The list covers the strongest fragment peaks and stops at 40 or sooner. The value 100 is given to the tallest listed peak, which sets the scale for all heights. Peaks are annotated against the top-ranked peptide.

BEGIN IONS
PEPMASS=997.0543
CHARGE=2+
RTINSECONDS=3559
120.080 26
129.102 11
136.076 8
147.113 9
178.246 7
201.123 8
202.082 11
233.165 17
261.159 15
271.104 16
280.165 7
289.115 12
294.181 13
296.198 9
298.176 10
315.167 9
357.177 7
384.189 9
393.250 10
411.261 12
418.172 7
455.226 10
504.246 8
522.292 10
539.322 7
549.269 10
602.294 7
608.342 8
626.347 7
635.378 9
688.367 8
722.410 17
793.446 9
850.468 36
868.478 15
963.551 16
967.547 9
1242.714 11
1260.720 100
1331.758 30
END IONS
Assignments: Imm-F 120.080 | y1-H2O 129.102 | y1 147.113 | int(SL) 201.123 | int(SN) 202.082 | a2 233.165 | b2 261.159 | int(SNS-H2O) 271.104 | int(PSI-H2O) 280.165 | int(SNS) 289.115 | y2 294.181 | int(PSI) 298.176 | int(NSL) 315.167 | y3 393.250 | int(PSII) 411.261 | y4 522.292 | int(PSIIGA) 539.322 | b5 549.269 | y5 635.378 | y6 722.410 | y7 793.446 | y8 850.468 | y9 963.551 | y12-H2O 1242.714 | y12 1260.720 | y13 1331.758
Best hit: LFSNSLAPSIIGASLEVFK
Probability correct: 99%
Alternatives: none
Formula: C93H149N21O27; Precursor error: +0.4 ppm; Share of listed intensity explained: 79%; Bonds covered: 13 of 18; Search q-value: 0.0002; Source protein: 2-amino-3-ketobutyrate coenzyme A ligase (kbl, A0A2G9II59)

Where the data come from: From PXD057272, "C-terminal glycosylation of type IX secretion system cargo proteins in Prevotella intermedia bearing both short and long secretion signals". The sample was obtained from Prevotella intermedia ATCC 25611 = DSM 20706. Experimental condition: strain: ATCC 25611; medium: brain-heart infusion and tryptic soy broth with hemin, vitamin K and cysteine; time: 24 h growth. For digestion, trypsin was used. MS used: Orbitrap Fusion Lumos.